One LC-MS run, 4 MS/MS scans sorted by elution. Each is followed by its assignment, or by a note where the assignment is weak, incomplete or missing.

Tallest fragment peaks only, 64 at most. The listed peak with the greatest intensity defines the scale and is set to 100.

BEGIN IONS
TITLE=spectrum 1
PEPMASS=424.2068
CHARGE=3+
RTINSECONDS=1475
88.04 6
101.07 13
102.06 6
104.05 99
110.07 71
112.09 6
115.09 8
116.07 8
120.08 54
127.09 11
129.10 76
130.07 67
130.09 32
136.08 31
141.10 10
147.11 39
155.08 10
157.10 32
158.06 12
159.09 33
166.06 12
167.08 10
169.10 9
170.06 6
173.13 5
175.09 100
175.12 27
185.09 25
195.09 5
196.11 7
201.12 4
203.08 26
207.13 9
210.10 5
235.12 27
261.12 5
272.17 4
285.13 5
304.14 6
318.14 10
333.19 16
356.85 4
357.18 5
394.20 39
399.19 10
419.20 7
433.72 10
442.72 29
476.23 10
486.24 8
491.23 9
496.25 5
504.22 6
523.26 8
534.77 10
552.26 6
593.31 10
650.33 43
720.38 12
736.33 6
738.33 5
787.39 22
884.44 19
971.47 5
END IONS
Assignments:
y1 +K	147.11
y2 +W	333.19
y3 +Y	496.25
y4 +P	593.31
y5 +G	650.33
y6 +H	787.39
y6++	394.20
y7 +P	884.44
y7++	442.72
y8 +S	971.47
y8++	486.24
y9++ +P	534.77
y9+++	356.85
b2 +MA	203.08
y1-H2O	129.10
y1-NH3	130.09
a2	175.09
internal GP-CO	127.09
internal AP-CO	141.10
internal GP	155.08
internal PS-CO	157.10
internal PS-H2O	167.08
internal AP	169.10
internal PS	185.09
internal HG	195.09
internal PH-CO	207.13
internal PH	235.12
internal PY	261.12
internal GPY	318.14
internal PSPH	419.20
internal GPYW	504.22
internal PHGPY	552.26
internal PHGPYW	738.33
immonium M	104.05
immonium H	110.07
immonium Y	136.08
immonium W	159.09
y9+++ isotope	357.18
Call: MAPSPHGPYWK
Confidence in the match: secure, 99%

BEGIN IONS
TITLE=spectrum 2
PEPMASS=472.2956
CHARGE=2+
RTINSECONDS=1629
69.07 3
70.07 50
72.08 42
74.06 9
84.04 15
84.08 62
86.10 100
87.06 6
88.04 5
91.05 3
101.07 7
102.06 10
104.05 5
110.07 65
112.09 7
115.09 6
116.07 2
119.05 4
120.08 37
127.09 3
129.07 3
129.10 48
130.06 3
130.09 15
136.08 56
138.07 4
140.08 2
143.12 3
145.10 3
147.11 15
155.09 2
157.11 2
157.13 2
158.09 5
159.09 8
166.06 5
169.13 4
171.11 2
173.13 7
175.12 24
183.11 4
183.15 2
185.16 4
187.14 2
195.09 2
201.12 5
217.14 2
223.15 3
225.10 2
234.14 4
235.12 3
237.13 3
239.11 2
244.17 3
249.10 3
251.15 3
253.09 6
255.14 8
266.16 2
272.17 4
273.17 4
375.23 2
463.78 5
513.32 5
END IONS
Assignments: none made
Call: none found

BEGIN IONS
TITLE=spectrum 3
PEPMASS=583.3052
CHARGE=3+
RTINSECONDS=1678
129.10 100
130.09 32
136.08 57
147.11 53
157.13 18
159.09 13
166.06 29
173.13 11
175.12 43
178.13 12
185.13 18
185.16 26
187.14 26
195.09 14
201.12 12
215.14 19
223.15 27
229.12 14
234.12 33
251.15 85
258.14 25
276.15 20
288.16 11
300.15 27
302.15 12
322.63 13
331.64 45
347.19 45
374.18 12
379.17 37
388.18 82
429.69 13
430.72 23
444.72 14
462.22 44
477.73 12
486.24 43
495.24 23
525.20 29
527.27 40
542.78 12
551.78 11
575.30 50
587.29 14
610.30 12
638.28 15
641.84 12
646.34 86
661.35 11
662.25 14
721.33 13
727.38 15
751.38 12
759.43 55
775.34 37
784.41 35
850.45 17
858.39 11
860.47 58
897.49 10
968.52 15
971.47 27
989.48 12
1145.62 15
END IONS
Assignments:
y1 +K	147.11
y2 +E	276.15
y3 +A	347.19
y4 +D	462.22
y5 +L	575.30
y5++	288.16
y6 +A	646.34
y7 +L	759.43
y8 +T	860.47
y11 +GDI	1145.62
y12++ +H	641.84
b2 +LH	251.15
b5++ +TNH	302.15
b7 +GD	775.34
b7++	388.18
b8++ +I	444.72
b9 +T	989.48
b9++	495.24
y1-H2O	129.10
y1-NH3	130.09
y2-H2O	258.14
b7-H2O++	379.17
b9-H2O	971.47
b9-H2O++	486.24
b10-H2O++	542.78
a2	223.15
internal LA-CO	157.13
internal LA	185.13
internal IT-CO	187.14
internal HG	195.09
internal DI-CO	201.12
internal IT	215.14
internal DI	229.12
internal ALD	300.15
Call: LHTNHGDITLALDAEK
Confidence in the match: secure, 99%

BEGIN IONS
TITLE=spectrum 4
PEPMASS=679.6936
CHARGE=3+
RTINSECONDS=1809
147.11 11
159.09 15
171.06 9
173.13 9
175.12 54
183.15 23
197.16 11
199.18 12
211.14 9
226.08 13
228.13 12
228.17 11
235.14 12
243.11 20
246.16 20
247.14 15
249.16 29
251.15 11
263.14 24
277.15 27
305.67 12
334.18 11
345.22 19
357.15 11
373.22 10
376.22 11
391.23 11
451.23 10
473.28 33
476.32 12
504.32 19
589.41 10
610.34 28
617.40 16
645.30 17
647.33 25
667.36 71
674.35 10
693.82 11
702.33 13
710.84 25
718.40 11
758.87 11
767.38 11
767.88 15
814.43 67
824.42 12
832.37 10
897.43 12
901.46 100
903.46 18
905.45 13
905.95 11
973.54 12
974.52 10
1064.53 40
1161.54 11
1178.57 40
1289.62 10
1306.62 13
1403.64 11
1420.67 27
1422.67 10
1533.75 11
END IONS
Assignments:
y1 +R	175.12
y2 +A	246.16
y3 +V	345.22
y4 +Q	473.28
y5 +H	610.34
y5++	305.67
y6 +G	667.36
y6++	334.18
y7 +F	814.43
y8 +S	901.46
y8++	451.23
y9 +Y	1064.53
y10 +N	1178.57
y11 +Q	1306.62
y12 +N	1420.67
y12++	710.84
y13 +I	1533.75
y13++	767.38
y15++ +YL	905.45
b2 +KV	228.17
b3 +Y	391.23
b4 +L	504.32
b5 +I	617.40
b8 +NQN	973.54
y10-NH3	1161.54
y11-NH3++	645.30
y12-NH3	1403.64
y12-NH3++	702.33
y13-NH3++	758.87
b2-NH3	211.14
b3-H2O	373.22
a4	476.32
a5	589.41
internal IN	228.13
internal VY-CO	235.14
internal NQ	243.11
internal YL-CO	249.16
internal VY	263.14
internal YL	277.15
internal NQN	357.15
internal VYL	376.22
y13++ isotope	767.88
Call: KVYLINQNYSFGHQVAR
Confidence in the match: secure, 99%

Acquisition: The protease used was trypsin. Fragment spectra were generated by HCD and measured on Q Exactive.